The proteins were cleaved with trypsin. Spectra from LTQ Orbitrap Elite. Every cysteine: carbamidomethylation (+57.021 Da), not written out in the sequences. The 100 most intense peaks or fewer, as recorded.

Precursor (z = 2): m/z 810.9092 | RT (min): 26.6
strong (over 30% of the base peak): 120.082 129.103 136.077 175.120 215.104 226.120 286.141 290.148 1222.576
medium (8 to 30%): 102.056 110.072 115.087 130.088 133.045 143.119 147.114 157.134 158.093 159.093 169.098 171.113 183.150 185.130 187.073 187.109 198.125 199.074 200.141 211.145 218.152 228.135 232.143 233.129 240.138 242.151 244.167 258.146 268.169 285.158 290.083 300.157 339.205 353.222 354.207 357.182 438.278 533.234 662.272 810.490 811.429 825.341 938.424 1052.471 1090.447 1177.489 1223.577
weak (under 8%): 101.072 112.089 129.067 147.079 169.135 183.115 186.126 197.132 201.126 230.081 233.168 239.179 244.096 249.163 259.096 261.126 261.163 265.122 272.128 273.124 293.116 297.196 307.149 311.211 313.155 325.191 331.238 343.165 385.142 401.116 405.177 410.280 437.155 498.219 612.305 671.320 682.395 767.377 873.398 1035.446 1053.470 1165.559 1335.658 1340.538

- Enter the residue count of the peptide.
  Residues: 14.

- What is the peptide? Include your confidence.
  VDALGLNIYEQDDR (0.99)

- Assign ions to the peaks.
  101.072 → Q immonium
102.056 → E immonium
112.089 → R-NH3 immonium
136.077 → Y immonium
158.093 → y1-NH3
175.120 → y1
187.109 → a2
215.104 → b2
242.151 → int. ALG
258.146 → a3
273.124 → y2-NH3
285.158 → int. GLN
286.141 → b3
290.148 → y2
300.157 → int. DAL
357.182 → int. DALG
405.177 → y3
533.234 → y4
662.272 → y5
825.341 → y6
938.424 → y7
1035.446 → y8-NH3
1052.471 → y8
1053.470 → y8 13C
1165.559 → y9
1222.576 → y10
1223.577 → y10 13C
1335.658 → y11

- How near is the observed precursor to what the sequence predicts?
  The expected m/z is 810.8968, making the error +15.3 ppm.

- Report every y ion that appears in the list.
  y1, y2, y3, y4, y5, y6, y7, y8, y9, y10 and y11.